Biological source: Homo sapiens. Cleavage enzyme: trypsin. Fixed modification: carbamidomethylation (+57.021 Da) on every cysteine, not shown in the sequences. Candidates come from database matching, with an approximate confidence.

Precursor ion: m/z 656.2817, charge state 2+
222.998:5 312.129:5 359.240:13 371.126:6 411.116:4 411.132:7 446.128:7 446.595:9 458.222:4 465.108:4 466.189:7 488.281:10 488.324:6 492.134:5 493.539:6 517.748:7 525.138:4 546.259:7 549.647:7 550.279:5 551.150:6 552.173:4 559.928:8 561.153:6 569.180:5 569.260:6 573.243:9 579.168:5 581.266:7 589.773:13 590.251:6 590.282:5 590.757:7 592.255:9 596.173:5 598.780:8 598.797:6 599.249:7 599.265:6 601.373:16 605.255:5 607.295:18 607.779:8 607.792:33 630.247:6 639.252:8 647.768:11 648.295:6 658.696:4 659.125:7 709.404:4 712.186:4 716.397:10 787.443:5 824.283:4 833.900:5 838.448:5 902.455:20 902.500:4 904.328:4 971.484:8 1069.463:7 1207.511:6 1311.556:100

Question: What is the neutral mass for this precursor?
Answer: Taking the proton mass 1.00728 off the m/z and then multiplying by 2 gives 1310.549 Da.

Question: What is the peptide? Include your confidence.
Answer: NQS[+79.9663]DADLEALR
P(correct): 99%

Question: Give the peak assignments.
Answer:
359.240	y3
488.281	y4
601.373	y5
716.397	y6
787.443	y7
902.455	y8
1069.463	y9
599.265	y10++
525.138	b4
596.173	b5
824.283	b7
971.484	y9-H3PO4
550.279	y10-H3PO4++
590.251	y10-H2O++
590.757	y10-NH3++
312.129	b3-H3PO4
607.295	precursor-H3PO4++
647.768	precursor-NH3++
1311.556	precursor

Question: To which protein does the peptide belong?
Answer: Apoptosis-stimulating of p53 protein 2 (TP53BP2, Q13625), residues 712 to 722.

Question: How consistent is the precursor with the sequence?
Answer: Calc. m/z 656.2825, error -1.2 ppm.

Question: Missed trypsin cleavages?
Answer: There are none.